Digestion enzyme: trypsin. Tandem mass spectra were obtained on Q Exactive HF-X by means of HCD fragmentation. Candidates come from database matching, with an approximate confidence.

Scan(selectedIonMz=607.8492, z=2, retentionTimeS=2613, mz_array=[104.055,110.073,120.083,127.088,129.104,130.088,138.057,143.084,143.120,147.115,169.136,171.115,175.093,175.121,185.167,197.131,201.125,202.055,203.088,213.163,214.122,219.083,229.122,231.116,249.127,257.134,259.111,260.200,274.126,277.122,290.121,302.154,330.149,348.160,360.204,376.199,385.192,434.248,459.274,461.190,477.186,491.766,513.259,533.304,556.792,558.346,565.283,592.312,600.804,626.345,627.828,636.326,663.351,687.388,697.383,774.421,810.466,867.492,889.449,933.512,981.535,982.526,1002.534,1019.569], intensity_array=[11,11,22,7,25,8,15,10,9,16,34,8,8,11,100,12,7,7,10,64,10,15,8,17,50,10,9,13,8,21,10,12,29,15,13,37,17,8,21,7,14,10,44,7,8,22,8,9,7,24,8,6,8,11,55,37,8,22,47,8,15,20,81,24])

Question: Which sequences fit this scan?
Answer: LVLDSEVVANR, probability 0.99

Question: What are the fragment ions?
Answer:
y1+: 175.121
a2+: 185.167
b2+: 213.163
y3+: 360.204
y4+: 459.274
y5+: 558.346
y6+: 687.388
y7+: 774.421
y8+: 889.449
y9+: 1002.534
Likely co-fragmented peptide: EFAM[Oxidation]AAAMNGIALHGGSR, charge 3, m/z 607.30; its peaks: b2+ 277.122, b3+ 348.160, y4+ 376.199, y5+ 513.259, y6+ 626.345, y7+ 697.383, y8+ 810.466, y9+ 867.492, y10+ 981.535